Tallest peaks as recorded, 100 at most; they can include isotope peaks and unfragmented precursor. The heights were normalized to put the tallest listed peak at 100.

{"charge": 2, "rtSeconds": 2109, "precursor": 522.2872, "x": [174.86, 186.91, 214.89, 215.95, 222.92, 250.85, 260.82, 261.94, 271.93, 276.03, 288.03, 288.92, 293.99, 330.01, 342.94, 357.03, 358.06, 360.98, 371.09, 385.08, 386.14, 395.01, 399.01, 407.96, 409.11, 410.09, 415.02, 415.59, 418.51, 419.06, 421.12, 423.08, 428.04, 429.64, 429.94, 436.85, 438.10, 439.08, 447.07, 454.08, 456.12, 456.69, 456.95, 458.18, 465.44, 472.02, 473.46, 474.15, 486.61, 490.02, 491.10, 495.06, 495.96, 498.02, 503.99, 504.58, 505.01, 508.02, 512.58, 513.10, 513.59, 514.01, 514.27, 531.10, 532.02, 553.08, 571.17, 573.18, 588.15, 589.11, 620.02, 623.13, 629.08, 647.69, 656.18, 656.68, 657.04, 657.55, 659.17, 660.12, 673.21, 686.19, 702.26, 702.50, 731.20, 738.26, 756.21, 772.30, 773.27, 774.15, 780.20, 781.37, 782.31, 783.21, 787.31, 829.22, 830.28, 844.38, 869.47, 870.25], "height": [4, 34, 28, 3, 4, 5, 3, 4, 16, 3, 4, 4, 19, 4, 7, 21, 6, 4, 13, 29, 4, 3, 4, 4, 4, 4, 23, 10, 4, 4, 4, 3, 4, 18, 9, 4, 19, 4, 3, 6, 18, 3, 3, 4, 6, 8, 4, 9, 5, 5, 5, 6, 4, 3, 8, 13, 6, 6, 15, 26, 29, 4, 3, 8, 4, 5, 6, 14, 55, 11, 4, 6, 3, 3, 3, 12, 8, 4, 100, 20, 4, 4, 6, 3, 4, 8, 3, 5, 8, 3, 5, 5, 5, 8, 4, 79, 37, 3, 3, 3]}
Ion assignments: 371.09 is y3, 531.10 is y4, 588.15 is y5, 659.17 is y6, 772.30 is y7, 829.22 is y8, 415.02 is y8(2+), 214.89 is b2, 271.93 is b3, 385.08 is b4, 456.12 is b5, 673.21 is b7, 438.10 is b5-H2O, 186.91 is a2, 357.03 is a4, 386.14 is b4 13C, 439.08 is b5-H2O 13C, 532.02 is y4 13C, 589.11 is y5 13C, 660.12 is y6 13C, 830.28 is y8 13C
ID: TIGIAGC(+57.02)PVR (prob. 0.99)
Share of listed intensity explained: 53%; Bond coverage: 6 of 9; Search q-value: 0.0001; Observed mass: 1042.560 Da; Residues the ladder does not order: T1-I2, P8-R10

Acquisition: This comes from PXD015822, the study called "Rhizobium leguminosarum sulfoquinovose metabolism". Sample from Rhizobium cf. leguminosarum. Sample conditions: material: whole cell lysate; treatment: sulfoquinovose. Enzyme used for proteolysis: trypsin. Which instrument and fragmentation? LTQ Orbitrap Elite and CID. Fragment tolerance: 0.5 m/z.